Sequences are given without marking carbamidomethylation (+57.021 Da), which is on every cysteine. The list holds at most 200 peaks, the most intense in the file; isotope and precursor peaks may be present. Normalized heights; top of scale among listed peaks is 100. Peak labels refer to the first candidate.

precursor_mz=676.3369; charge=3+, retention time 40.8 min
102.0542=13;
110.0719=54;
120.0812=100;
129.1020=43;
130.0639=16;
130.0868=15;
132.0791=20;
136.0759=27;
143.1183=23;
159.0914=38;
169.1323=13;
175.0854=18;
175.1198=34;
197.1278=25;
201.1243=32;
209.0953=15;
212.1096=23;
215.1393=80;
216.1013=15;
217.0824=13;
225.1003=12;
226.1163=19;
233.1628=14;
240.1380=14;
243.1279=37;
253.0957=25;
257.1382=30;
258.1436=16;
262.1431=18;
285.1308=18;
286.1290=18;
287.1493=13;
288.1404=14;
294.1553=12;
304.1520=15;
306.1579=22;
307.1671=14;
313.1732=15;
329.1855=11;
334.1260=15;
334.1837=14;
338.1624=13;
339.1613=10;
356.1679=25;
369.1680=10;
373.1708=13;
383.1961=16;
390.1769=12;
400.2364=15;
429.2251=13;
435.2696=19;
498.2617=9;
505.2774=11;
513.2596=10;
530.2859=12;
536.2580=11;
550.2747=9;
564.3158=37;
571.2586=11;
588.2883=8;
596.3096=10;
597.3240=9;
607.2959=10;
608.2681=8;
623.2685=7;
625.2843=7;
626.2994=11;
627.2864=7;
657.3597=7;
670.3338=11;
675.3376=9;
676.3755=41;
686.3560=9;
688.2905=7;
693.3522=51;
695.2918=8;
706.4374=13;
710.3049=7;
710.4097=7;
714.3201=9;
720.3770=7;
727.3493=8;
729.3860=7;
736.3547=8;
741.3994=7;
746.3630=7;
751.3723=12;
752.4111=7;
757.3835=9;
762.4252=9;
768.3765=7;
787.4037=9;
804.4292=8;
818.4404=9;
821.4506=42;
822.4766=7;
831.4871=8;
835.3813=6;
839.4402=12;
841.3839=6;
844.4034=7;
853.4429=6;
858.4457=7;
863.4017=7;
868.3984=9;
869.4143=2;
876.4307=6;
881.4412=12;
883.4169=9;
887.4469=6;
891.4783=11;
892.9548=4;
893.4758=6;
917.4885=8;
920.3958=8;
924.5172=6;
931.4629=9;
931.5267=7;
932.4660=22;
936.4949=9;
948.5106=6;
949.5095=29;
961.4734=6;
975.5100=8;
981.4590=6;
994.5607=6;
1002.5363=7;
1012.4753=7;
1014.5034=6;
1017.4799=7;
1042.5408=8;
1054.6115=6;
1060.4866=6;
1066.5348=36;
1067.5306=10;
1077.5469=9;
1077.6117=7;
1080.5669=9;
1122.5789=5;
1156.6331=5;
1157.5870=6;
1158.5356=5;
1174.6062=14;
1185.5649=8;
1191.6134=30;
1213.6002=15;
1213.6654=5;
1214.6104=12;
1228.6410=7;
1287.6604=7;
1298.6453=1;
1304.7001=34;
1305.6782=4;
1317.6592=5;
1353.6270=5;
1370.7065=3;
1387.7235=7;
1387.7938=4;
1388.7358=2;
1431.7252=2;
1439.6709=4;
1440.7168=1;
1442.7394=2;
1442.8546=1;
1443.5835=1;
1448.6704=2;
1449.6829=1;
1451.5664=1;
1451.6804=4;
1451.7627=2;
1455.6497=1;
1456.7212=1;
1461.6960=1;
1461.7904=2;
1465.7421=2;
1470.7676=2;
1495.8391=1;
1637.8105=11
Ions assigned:
- y_1, 175.1198
- y_3, 435.2696
- y_4, 564.3158
- y_5, 693.3522
- y_6, 821.4506
- y_7, 949.5095
- y_9, 1191.6134
- y_9 2+, 596.3096
- y_10, 1304.7001
- y_12, 1637.8105
- y_13 2+, 892.9548
- y_6-NH3, 804.4292
- y_8-H2O 2+, 530.2859
- y_10-NH3, 1287.6604
- b_8-CH4SO, 1014.5034
- b_8-H2O, 1060.4866
- a_1, 102.0542
- a_2, 215.1393
- precursor-H2O 3+, 670.3338
- imm(F), 120.0812
- imm(W), 159.0914
Call: ELFWM(ox)LNQQKEEFIR
P(correct): 0.98
Mods: oxidation on M5 | Molecular formula: C93H139N23O26S | Calculated monoisotopic mass: 2025.9982 Da | Precursor mass error: -4.6 ppm | Share of listed intensity explained: 26% | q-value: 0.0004 | Organism: Oryctolagus cuniculus | Residues whose order the peaks leave open: E1-L2, W4-M5, N7-Q8, F13-I14

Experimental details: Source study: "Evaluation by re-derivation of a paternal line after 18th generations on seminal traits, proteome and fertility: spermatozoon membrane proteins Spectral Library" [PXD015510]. The biological source of the sample is Oryctolagus cuniculus cuniculus. The study asks whether 18 generations of selection for daily growth in a paternal rabbit line changed seminal traits, seminal plasma and sperm proteome, and fertility, comparing two groups re-derived from vitrified embryos. This dataset is the spectral library for spermatozoon membrane proteins, built from a pool of all membrane samples. The sample: strain: paternal line R; material: spermatozoa. enzyme=trypsin. Measurements were performed with TripleTOF 5600 as the instrument.